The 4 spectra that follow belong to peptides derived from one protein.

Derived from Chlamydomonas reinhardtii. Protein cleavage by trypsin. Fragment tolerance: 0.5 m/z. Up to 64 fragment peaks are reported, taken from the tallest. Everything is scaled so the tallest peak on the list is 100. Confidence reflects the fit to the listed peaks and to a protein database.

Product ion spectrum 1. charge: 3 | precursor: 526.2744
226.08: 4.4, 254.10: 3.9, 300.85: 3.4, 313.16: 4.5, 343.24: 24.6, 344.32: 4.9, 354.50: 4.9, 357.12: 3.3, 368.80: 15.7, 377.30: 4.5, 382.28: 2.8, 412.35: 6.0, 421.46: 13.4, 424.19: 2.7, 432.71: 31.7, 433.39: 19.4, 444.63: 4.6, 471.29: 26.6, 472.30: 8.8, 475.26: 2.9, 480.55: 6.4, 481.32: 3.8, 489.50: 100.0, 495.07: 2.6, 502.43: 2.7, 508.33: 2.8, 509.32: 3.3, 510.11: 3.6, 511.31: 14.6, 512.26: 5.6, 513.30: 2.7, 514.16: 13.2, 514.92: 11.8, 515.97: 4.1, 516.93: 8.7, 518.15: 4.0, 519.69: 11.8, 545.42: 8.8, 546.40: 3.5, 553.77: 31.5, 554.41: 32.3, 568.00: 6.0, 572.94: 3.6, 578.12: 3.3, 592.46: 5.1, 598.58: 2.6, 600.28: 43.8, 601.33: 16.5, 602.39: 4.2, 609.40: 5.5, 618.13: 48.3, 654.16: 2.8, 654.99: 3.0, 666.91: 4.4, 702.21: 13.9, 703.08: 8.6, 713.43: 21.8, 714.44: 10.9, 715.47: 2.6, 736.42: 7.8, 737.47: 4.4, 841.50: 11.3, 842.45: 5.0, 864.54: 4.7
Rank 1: RPQEPQQLEQPAR
Certainty: secure
Marked peaks: b8²⁺ at 489.50, b10²⁺ at 618.13, y5 at 600.28, b7²⁺ at 432.71, b9²⁺ at 553.77, y4 at 471.29, y3 at 343.24, y6 at 713.43, y5 isotope at 601.33, b6²⁺ at 368.80, b4 at 511.31, b12²⁺ or y12-H2O²⁺ at 702.21, y7²⁺ at 421.46, y7 at 841.50, y6 isotope at 714.44, y4 isotope at 472.30, b6 at 736.42, b4 isotope at 512.26, y7 isotope at 842.45, b7 at 864.54, b6 isotope at 737.47, b2 at 254.10, b3 at 382.28

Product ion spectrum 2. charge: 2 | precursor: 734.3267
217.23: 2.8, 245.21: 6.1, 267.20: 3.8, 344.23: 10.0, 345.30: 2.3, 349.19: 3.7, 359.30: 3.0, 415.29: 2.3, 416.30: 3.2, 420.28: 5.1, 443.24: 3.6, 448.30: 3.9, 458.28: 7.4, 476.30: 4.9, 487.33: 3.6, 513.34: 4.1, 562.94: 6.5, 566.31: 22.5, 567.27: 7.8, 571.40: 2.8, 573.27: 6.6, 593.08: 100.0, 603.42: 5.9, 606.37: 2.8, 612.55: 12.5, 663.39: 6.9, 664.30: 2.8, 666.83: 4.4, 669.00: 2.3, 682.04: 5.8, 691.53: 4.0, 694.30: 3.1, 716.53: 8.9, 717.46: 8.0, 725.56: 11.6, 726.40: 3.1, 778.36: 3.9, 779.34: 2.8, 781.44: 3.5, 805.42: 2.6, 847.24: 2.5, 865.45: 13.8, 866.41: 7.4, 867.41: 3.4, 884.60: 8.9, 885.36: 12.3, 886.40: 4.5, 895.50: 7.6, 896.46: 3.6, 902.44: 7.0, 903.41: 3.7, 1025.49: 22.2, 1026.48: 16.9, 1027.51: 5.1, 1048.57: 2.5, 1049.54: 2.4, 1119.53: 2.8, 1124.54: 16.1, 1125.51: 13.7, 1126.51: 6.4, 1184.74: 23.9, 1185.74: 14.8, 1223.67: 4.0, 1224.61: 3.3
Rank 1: MLVVC(cam)SDGGEASSR
Certainty: secure
Marked peaks: y10 at 1025.49, y10 isotope at 1026.48, y11 at 1124.54, y9 at 865.45, y11 isotope at 1125.51, y12²⁺ at 612.55, precursor-H2O²⁺ at 725.56, b3 at 344.23, y9 isotope at 866.41, y7 at 663.39, y11²⁺ at 562.94, b5 at 603.42, y4 at 420.28, y10²⁺ at 513.34, y12 at 1223.67, y8 at 778.36, y3 at 349.19, b4 at 443.24, y12 isotope at 1224.61, y6 at 606.37, b11 at 1119.53, a2 at 217.23, y7 isotope at 664.30, b7 at 805.42, b10 at 1048.57, y13²⁺ at 669.00, a4 at 415.29

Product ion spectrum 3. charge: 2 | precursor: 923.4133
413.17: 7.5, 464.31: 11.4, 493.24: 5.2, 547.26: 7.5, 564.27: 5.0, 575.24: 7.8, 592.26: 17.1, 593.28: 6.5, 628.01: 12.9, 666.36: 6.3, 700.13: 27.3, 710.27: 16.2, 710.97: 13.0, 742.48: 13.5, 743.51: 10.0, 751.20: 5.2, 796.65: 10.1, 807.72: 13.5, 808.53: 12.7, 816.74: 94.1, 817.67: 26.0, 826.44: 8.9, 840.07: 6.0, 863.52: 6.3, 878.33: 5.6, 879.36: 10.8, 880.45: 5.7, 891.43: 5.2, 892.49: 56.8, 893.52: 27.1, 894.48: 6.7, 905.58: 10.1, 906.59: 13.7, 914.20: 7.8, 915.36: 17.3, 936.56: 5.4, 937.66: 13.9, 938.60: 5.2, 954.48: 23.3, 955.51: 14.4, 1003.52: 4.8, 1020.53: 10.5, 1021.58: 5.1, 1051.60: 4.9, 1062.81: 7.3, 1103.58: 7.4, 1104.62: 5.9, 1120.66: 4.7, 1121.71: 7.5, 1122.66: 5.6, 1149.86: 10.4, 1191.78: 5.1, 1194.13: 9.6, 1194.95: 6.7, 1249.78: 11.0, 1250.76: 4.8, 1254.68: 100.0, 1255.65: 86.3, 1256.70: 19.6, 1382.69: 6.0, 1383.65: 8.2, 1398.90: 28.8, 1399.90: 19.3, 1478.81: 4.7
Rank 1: AC(cam)FNVPHQPESDFAAR
Certainty: secure
Marked peaks: y11 at 1254.68, y11 isotope at 1255.65, y8 at 892.49, y8 isotope at 893.52, b8 at 954.48, b5 at 592.26, b8 isotope at 955.51, y11²⁺ at 628.01, y4 at 464.31, y9 at 1020.53, b7 at 826.44, b5-NH3 at 575.24, b5 isotope at 593.28, y6 at 666.36, b12 at 1382.69, b8-H2O at 936.56, b4 at 493.24, y9 isotope at 1021.58, a5 at 564.27, b9 at 1051.60, y9-NH3 at 1003.52

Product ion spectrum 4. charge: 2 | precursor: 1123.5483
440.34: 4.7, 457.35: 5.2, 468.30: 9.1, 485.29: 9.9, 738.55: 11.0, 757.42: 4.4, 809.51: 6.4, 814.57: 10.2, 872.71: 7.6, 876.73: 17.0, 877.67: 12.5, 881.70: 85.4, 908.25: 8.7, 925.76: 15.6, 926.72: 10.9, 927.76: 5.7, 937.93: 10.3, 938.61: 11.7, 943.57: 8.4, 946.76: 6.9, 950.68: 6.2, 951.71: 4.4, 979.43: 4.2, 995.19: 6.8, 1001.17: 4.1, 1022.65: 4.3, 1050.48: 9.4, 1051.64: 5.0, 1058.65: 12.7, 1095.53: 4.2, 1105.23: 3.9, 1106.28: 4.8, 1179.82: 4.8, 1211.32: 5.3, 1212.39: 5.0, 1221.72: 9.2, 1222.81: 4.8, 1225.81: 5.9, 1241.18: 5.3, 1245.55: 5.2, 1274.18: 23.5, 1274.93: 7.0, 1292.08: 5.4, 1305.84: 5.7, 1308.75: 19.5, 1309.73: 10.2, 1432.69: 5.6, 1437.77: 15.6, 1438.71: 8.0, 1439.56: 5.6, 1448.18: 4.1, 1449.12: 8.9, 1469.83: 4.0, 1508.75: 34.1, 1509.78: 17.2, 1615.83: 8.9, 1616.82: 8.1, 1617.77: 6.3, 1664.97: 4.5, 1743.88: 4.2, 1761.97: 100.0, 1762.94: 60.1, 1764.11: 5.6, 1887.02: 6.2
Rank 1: SGLNIPGVAESYDEGGNLINAR
Certainty: secure
Marked peaks: y17 at 1761.97, y17²⁺ at 881.70, y17 isotope at 1762.94, y14 at 1508.75, y12 at 1308.75, y14 isotope at 1509.78, y13 at 1437.77, y10 at 1058.65, b10 at 938.61, b8 at 738.55, y18²⁺ at 937.93, y12 isotope at 1309.73, y8 at 814.57, b5 at 485.29, y11 at 1221.72, b5-NH3 at 468.30, y9 at 943.57, y13 isotope at 1438.71, y19²⁺ at 995.19, b9 at 809.51, b19 at 1887.02, b14 at 1432.69, a5 at 457.35, y11 isotope at 1222.81, y16 at 1664.97, y7 at 757.42, y17-H2O at 1743.88

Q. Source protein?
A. Uncharacterized protein (CHLRE_16g663150v5, A8J8T6).

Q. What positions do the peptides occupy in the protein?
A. ACFNVPHQPESDFAAR (80-95), MLVVCSDGGEASSR (107-120), SGLNIPGVAESYDEGGNLINAR (170-191), RPQEPQQLEQPAR (243-255).

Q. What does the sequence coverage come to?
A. 65 of 305 residues, which is 21%.